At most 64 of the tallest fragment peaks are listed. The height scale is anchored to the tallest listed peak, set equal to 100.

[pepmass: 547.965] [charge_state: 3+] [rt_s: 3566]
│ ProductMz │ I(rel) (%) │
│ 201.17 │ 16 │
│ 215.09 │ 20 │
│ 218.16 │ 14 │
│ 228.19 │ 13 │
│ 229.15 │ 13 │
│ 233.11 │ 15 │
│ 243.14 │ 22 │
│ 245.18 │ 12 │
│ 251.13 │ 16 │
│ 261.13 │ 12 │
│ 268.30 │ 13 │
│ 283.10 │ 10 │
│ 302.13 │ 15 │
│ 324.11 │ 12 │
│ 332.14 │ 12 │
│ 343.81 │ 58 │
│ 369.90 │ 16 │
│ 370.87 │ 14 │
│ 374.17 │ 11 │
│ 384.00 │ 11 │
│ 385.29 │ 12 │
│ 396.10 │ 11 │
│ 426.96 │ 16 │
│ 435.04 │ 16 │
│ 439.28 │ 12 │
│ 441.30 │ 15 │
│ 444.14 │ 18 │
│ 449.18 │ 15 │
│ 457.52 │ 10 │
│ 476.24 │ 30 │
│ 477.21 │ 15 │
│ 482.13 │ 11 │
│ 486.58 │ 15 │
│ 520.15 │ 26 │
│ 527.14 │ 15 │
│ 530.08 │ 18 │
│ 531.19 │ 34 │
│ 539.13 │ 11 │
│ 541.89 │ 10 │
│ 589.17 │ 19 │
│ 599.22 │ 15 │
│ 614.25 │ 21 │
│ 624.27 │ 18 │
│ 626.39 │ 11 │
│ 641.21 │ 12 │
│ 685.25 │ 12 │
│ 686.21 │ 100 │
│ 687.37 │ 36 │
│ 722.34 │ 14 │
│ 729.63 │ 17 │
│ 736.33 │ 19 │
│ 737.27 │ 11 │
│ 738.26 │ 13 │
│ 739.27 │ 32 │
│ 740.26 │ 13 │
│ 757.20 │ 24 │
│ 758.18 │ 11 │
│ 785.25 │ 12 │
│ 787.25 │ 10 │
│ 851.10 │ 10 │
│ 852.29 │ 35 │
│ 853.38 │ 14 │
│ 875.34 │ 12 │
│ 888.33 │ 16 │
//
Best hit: ATLNGALLMAPIWDR
P(correct): 0.99
Modified residues: none; Monoisotopic mass: 1640.8708 Da; Matched intensity: 34%; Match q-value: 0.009; Protein match: Polyketide synthase PksN (pksN, O31782); Location: 5000-5014; Species: Bacillus subtilis; Precursor neutral mass: 1640.873 Da; Residues whose order the peaks leave open: A1-L7, W13-R15
Matched peaks:
* 343.81 = y5++
* 476.24 = y3+
* 527.14 = b11++
* 589.17 = y4+
* 641.21 = b7+
* 686.21 = y5+
* 687.37 = y5+ 13C
* 736.33 = b8-H2O+
* 737.27 = b8-H2O+ 13C
* 739.27 = y6-H2O+
* 757.20 = y6+
* 758.18 = y6+ 13C
* 888.33 = y7+

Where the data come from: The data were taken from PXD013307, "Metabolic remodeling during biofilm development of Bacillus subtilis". The sample was taken from Bacillus subtilis subsp. subtilis NCIB 3610 = ATCC 6051 = DSM 10. For digestion, trypsin was used. Fragmentation type: HCD. Fragment m/z values are accurate only to about 0.5.